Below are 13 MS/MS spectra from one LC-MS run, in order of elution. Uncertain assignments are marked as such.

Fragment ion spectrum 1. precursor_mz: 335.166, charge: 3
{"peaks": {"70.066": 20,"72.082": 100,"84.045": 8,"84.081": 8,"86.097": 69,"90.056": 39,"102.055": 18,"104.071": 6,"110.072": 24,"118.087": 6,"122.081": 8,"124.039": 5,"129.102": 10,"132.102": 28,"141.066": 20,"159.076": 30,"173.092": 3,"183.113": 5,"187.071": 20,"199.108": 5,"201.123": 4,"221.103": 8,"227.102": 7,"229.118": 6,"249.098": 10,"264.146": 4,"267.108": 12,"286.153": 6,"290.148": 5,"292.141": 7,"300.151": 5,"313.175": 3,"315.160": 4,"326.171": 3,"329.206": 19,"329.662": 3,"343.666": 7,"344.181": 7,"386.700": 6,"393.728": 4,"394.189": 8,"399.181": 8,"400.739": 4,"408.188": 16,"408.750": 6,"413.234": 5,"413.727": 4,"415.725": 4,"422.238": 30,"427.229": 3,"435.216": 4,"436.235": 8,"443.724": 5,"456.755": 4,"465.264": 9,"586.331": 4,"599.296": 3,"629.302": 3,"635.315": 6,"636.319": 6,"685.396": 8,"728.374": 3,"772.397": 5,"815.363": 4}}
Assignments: 90.056 y1, 187.071 b2, 315.160 b3, 599.296 b5, 300.151 b5++, 343.666 b6++, 815.363 b7, 408.188 b7++, 399.181 b7-H2O++, 159.076 a2, 72.082 immonium V, 84.045 immonium E-H2O, 84.081 immonium K-NH3, 102.055 immonium E, 110.072 immonium H
Leading candidate: GEKFHSEVA (confidence 99%)

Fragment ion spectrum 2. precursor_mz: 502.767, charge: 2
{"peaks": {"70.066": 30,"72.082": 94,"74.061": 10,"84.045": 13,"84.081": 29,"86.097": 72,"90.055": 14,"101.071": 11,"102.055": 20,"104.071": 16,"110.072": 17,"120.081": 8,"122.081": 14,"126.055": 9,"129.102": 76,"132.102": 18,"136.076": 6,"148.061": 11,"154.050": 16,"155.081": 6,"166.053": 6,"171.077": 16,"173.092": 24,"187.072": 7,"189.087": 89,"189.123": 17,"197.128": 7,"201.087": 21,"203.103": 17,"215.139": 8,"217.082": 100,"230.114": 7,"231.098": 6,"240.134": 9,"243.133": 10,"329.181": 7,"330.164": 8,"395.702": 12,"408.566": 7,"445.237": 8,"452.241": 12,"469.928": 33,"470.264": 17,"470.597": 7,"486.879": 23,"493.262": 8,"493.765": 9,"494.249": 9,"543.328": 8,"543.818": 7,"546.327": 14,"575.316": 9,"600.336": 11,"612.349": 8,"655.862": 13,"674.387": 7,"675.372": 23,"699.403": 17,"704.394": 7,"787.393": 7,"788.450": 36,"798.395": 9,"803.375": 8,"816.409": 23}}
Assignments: 90.055 y1, 189.123 y2, 546.327 y5, 675.372 y6, 788.450 y7, 217.082 b2, 330.164 b3, 816.409 b7, 329.181 y6-H2O++, 798.395 b7-H2O, 189.087 a2, 493.765 prec-H2O++, 494.249 prec-NH3++, 215.139 internal-EL-CO, 230.114 internal-TQ, 243.133 internal-EL, 72.082 immonium V, 74.061 immonium T, 84.045 immonium E-H2O, 84.081 immonium K-NH3, 86.097 immonium L/I, 101.071 immonium Q, 102.055 immonium E
Leading candidate: SELEKTQVA (confidence 99%)

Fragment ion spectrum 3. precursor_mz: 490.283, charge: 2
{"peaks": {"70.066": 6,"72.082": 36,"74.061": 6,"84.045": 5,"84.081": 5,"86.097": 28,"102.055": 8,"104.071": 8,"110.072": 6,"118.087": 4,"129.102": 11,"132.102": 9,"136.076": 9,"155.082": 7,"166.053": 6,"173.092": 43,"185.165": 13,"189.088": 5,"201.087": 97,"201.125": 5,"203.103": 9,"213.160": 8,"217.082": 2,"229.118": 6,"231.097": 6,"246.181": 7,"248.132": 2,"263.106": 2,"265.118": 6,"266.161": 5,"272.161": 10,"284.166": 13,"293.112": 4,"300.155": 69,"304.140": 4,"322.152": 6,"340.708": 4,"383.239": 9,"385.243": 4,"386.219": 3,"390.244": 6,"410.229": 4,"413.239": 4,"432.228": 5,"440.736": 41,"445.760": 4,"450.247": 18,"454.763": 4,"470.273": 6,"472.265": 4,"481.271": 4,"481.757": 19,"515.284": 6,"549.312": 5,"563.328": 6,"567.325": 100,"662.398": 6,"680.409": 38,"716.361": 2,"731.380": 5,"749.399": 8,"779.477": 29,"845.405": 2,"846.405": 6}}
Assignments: 118.087 y1, 246.181 y2, 383.239 y3, 470.273 y4, 567.325 y5, 284.166 y5++, 680.409 y6, 340.708 y6++, 779.477 y7, 390.244 y7++, 454.763 y8++, 201.087 b2, 300.155 b3, 413.239 b4, 549.312 y5-H2O, 662.398 y6-H2O, 445.760 y8-H2O++, 173.092 a2, 272.161 a3, 385.243 a4, 185.165 internal-VL-CO, 201.125 internal-EV-CO, 213.160 internal-VL, 229.118 internal-EV, 266.161 internal-HK, 304.140 internal-PSH-H2O, 322.152 internal-PSH, 450.247 internal-PSHK, 70.066 immonium P, 72.082 immonium V, 84.045 immonium E-H2O, 84.081 immonium K-NH3, 86.097 immonium L/I, 102.055 immonium E, 110.072 immonium H
Leading candidate: AEVLPSHKV (confidence 99%)

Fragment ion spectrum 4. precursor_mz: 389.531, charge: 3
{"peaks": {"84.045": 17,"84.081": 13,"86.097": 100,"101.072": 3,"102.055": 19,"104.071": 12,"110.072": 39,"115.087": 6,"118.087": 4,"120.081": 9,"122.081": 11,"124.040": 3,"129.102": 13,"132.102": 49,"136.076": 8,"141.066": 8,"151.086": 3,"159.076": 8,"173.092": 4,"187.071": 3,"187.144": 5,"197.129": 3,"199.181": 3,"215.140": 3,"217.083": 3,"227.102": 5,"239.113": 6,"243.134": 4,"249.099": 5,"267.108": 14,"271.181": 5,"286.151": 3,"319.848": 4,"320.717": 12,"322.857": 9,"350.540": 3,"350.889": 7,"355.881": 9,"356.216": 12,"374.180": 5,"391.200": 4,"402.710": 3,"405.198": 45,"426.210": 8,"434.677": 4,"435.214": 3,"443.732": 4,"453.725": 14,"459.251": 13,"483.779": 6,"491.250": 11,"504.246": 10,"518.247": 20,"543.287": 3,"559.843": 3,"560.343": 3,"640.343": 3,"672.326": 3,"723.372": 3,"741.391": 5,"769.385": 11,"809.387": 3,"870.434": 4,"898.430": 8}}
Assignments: 132.102 y1, 267.108 b2, 809.387 b7, 405.198 b7++, 453.725 b8++, 518.247 b9++, 243.134 y2-H2O, 249.099 b2-H2O, 239.113 a2, 227.102 internal-EP, 84.045 immonium E-H2O, 86.097 immonium L/I, 102.055 immonium E, 110.072 immonium H
Leading candidate: HEVGRTEPEL (confidence 90%)

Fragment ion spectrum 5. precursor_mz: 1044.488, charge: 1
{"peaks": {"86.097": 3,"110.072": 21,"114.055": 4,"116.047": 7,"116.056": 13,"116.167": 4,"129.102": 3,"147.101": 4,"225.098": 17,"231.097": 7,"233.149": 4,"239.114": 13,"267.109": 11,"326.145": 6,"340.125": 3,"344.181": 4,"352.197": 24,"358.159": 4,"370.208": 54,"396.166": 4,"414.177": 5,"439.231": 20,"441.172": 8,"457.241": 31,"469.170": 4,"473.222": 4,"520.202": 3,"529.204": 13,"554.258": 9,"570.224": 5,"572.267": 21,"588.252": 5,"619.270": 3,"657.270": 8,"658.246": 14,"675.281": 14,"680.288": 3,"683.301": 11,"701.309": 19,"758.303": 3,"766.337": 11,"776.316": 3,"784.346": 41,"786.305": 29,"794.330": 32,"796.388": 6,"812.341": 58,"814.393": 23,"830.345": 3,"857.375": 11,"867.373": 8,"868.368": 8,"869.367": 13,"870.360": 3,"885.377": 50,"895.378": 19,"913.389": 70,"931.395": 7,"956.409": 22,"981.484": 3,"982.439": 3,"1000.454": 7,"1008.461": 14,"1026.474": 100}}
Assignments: 233.149 y2, 370.208 y3, 457.241 y4, 572.267 y5, 701.309 y6, 814.393 y7, 231.097 b2, 344.181 b3, 473.222 b4, 588.252 b5, 675.281 b6, 812.341 b7, 913.389 b8, 352.197 y3-H2O, 439.231 y4-H2O, 554.258 y5-H2O, 683.301 y6-H2O, 796.388 y7-H2O, 657.270 b6-H2O, 794.330 b7-H2O, 895.378 b8-H2O, 784.346 a7, 1026.474 prec-H2O, 225.098 internal-SH, 239.114 internal-HT, 326.145 internal-SHT, 340.125 internal-DSH, 358.159 internal-IED, 441.172 internal-DSHT, 469.170 internal-EDSH, 86.097 immonium L/I, 110.072 immonium H
Leading candidate: TEIEDSHTL (confidence 99%)
Another precursor seems to contribute: HEFDEQVAA (1+), giving 267.109 b2, 414.177 b3, 529.204 b4, 658.246 b5, 786.305 b6, 885.377 b7, 956.409 b8

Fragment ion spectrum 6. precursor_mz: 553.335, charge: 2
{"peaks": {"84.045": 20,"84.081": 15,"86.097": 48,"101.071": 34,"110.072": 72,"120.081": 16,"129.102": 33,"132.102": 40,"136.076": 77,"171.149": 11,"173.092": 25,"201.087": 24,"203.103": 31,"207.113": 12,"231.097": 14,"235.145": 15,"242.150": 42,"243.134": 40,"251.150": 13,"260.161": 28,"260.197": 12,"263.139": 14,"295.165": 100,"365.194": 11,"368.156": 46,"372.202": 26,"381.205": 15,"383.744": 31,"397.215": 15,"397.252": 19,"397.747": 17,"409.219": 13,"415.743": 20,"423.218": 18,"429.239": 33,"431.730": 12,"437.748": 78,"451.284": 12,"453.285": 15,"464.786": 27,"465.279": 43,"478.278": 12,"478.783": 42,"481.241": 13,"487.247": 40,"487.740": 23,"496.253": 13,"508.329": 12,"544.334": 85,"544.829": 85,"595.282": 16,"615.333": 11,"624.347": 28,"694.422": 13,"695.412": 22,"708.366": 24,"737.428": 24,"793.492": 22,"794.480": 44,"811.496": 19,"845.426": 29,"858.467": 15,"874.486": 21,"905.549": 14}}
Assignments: 132.102 y1, 295.165 y2, 811.496 b7, 694.422 b6-H2O, 695.412 b6-NH3, 793.492 b7-H2O, 794.480 b7-NH3, 397.252 b7-H2O++, 397.747 b7-NH3++, 478.783 b8-H2O++, 101.071 a1, 544.334 prec-H2O++, 544.829 prec-NH3++, 84.045 immonium E-H2O, 84.081 immonium K-NH3, 86.097 immonium L/I, 136.076 immonium Y
Leading candidate: QEKKVVVYL (confidence 80%); or other (confidence 20%)
Another precursor seems to contribute: TEHINIHQL (2+), giving 231.097 b2, 260.161 y2, 368.156 b3, 481.241 b4, 595.282 b5, 624.347 y5, 708.366 b6, 737.428 y6, 845.426 b7, 874.486 y7

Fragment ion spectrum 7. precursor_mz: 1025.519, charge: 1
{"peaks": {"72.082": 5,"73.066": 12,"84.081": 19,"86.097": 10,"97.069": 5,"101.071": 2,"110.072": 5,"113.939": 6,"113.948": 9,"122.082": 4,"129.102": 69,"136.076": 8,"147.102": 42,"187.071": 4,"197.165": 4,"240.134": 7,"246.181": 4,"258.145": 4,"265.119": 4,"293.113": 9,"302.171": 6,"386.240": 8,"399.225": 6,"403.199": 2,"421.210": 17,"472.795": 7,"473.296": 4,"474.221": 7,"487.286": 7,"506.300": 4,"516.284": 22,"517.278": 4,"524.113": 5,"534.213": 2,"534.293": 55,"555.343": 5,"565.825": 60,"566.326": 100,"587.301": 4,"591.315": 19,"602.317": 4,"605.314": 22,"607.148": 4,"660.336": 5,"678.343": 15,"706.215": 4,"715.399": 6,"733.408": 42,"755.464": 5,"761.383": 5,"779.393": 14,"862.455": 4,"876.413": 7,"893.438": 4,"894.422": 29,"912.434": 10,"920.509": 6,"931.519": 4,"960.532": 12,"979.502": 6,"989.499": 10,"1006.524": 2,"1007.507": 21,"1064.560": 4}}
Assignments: 605.314 y6, 733.408 y7, 862.455 y8, 293.113 b2, 421.210 b3, 534.293 b4, 591.315 b5, 678.343 b6, 779.393 b7, 894.422 b8, 474.221 y5-H2O, 587.301 y6-H2O, 715.399 y7-H2O, 516.284 b4-H2O, 660.336 b6-H2O, 761.383 b7-H2O, 876.413 b8-H2O, 265.119 a2, 506.300 a4, 1007.507 prec-H2O, 240.134 internal-LGS-H2O, 258.145 internal-LGS, 386.240 internal-KLGS, 84.081 immonium K-NH3, 86.097 immonium L/I, 136.076 immonium Y
Leading candidate: YEKLGSTDL (confidence 99%)

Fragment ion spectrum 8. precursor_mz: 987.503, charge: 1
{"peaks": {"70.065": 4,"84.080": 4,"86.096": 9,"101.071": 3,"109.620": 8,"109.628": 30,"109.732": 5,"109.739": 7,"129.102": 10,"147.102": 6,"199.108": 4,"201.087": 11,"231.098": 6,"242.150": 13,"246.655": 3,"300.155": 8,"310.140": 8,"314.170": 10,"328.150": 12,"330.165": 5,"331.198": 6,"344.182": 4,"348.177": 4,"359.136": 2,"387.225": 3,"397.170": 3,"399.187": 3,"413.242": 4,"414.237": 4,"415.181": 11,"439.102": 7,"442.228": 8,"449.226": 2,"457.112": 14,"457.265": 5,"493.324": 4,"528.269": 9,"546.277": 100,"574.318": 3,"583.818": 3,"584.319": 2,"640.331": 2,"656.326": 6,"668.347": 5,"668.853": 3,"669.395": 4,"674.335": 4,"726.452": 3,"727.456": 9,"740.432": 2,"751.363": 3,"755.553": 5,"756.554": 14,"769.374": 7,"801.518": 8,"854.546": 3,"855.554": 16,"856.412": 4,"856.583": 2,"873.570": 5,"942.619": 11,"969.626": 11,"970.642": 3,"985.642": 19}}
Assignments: 348.177 y3, 449.226 y4, 546.277 y5, 674.335 y6, 201.087 b2, 314.170 b3, 442.228 b4, 640.331 b6, 769.374 b7, 856.412 b8, 330.165 y3-H2O, 528.269 y5-H2O, 656.326 y6-H2O, 751.363 b7-H2O, 414.237 a4, 310.140 internal-PTE-H2O, 328.150 internal-PTE, 415.181 internal-PTES, 70.065 immonium P, 86.096 immonium L/I, 101.071 immonium Q
Leading candidate: AELQPTESL (confidence 99%)

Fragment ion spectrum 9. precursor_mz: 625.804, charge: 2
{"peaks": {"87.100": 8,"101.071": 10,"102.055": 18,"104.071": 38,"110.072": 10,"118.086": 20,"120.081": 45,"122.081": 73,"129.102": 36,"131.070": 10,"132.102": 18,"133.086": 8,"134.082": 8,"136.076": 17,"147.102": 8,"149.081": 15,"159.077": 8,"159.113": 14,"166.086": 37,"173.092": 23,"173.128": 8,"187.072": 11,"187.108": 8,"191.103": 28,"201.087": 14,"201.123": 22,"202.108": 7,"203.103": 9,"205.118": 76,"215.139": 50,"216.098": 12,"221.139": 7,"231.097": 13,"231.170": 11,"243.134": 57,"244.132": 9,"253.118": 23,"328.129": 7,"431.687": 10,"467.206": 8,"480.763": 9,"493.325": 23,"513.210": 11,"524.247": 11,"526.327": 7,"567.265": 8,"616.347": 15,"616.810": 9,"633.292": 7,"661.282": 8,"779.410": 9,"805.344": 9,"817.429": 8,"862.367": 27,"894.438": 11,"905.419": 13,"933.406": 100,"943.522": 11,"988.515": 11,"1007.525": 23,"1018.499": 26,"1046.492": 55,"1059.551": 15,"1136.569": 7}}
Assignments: 118.086 y1, 205.118 y2, 805.344 b6, 862.367 b7, 431.687 b7++, 933.406 b8, 467.206 b8++, 1046.492 b9, 567.265 b10++, 187.108 y2-H2O, 1018.499 a9, 102.055 immonium E, 120.081 immonium F
Leading candidate: REFNEEGALSV (confidence 99%)

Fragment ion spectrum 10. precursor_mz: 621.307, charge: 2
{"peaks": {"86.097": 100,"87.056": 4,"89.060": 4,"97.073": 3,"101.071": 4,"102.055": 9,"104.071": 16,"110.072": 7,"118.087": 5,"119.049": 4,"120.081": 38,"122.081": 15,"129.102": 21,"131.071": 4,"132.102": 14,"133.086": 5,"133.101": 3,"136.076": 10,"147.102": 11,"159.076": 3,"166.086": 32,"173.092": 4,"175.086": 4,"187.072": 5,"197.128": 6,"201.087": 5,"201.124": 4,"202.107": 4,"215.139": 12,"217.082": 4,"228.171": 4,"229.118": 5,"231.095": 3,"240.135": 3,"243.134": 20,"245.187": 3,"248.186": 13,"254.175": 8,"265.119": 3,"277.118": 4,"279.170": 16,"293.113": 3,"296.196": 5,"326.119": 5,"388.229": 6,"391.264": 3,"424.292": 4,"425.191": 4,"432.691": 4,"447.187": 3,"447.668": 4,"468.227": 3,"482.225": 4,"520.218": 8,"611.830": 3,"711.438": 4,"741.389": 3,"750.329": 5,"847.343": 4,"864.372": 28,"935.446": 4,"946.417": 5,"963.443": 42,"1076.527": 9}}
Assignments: 166.086 y1, 279.170 y2, 750.329 b6, 864.372 b7, 432.691 b7++, 963.443 b8, 482.225 b8++, 1076.527 b9, 240.135 b2-H2O, 847.343 b7-NH3, 946.417 b8-NH3, 935.446 a8, 217.082 internal-SE, 277.118 internal-EF, 86.097 immonium L/I, 87.056 immonium N, 102.055 immonium E, 120.081 immonium F
Leading candidate: KEFSEENVLF (confidence 90%)

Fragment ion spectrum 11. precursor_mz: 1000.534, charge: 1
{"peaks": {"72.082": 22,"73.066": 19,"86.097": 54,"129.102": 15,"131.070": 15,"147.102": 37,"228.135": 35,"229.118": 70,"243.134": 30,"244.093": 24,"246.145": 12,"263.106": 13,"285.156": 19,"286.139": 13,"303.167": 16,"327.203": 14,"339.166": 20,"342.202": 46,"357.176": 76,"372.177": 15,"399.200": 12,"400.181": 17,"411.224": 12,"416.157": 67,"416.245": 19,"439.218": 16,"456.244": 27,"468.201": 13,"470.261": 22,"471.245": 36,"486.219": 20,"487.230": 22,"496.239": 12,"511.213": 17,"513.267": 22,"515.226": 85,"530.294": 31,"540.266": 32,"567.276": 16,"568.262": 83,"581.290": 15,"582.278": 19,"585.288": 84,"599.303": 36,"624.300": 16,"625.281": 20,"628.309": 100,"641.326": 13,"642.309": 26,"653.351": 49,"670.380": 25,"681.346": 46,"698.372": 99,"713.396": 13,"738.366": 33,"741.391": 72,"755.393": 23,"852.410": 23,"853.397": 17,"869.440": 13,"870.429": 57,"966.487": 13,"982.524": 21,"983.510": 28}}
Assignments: 246.145 y2, 303.167 y3, 530.294 y5, 229.118 b2, 342.202 b3, 471.245 b4, 585.288 b5, 698.372 b6, 755.393 b7, 869.440 b8, 228.135 y2-H2O, 285.156 y3-H2O, 513.267 y5-NH3, 641.326 y6-H2O, 642.309 y6-NH3, 567.276 b5-H2O, 568.262 b5-NH3, 681.346 b6-NH3, 738.366 b7-NH3, 852.410 b8-NH3, 670.380 a6, 982.524 prec-H2O, 983.510 prec-NH3, 243.134 internal-EI, 244.093 internal-EN, 339.166 internal-IEN-H2O, 357.176 internal-IEN, 372.177 internal-EIE, 399.200 internal-NLGN, 470.261 internal-IENL, 486.219 internal-EIEN, 72.082 immonium V, 86.097 immonium L/I
Leading candidate: VEIENLGNL (confidence 99%)

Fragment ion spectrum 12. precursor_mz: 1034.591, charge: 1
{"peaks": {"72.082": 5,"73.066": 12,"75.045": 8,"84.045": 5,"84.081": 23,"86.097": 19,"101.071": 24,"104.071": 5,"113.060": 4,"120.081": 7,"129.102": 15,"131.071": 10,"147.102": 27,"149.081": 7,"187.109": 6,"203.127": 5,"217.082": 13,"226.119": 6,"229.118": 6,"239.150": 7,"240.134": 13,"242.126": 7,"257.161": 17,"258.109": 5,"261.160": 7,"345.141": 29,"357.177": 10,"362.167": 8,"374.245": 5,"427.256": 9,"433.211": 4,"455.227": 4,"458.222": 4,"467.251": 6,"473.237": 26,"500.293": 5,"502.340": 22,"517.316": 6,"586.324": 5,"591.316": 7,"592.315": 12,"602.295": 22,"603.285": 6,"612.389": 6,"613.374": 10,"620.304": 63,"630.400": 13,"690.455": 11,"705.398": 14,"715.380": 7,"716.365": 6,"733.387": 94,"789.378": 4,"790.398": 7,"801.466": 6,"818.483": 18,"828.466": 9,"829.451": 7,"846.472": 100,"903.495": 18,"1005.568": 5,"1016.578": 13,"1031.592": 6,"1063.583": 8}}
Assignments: 690.455 y6, 217.082 b2, 345.141 b3, 473.237 b4, 620.304 b5, 733.387 b6, 846.472 b7, 903.495 b8, 455.227 b4-H2O, 602.295 b5-H2O, 715.380 b6-H2O, 716.365 b6-NH3, 828.466 b7-H2O, 829.451 b7-NH3, 705.398 a6, 1016.578 prec-H2O, 257.161 internal-QK, 258.109 internal-EQ, 261.160 internal-FL, 374.245 internal-FLI, 502.340 internal-KFLI, 517.316 internal-QKFL, 84.045 immonium E-H2O, 84.081 immonium K-NH3, 86.097 immonium L/I, 101.071 immonium Q, 120.081 immonium F
Leading candidate: SEQKFLIGL (confidence 99%)

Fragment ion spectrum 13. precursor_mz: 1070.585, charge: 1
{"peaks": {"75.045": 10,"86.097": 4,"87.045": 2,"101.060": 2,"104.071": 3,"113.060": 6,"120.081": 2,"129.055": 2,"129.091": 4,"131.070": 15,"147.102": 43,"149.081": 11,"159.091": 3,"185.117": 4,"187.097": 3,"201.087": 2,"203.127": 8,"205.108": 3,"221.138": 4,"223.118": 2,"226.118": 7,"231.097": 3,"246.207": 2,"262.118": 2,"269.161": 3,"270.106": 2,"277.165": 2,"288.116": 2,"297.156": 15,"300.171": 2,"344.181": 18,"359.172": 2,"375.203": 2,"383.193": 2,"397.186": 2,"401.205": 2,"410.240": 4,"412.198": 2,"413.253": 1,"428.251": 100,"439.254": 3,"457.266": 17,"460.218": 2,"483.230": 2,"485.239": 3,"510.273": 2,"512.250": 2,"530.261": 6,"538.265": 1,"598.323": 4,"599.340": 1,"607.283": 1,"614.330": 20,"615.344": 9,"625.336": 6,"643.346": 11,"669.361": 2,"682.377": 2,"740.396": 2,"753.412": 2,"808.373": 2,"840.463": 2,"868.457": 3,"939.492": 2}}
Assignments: 428.251 y5, 614.330 y6, 231.097 b2, 344.181 b3, 457.266 b4, 643.346 b5, 740.396 b6, 868.457 b8, 939.492 b9, 625.336 b5-H2O, 840.463 a8, 226.118 internal-PGA, 297.156 internal-PGAA, 300.171 internal-LW, 412.198 internal-WPGA, 413.253 internal-LLW, 86.097 immonium L/I, 159.091 immonium W
Leading candidate: TELLWPGAAL (confidence 99%)

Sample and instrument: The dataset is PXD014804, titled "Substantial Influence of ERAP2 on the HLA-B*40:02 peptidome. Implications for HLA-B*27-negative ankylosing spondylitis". Taxon: Homo sapiens. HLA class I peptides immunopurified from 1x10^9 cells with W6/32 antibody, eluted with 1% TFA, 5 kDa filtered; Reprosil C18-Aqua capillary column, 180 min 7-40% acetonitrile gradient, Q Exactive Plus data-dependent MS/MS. Sample conditions: strain: HMy2.C1R transfected with HLA-B*40:02; material: B lymphoblastoid cells; extract: HLA class I-bound peptides (W6/32 immunoaffinity, acid elution). No protease was used to prepare these peptides. Frag. method: HCD.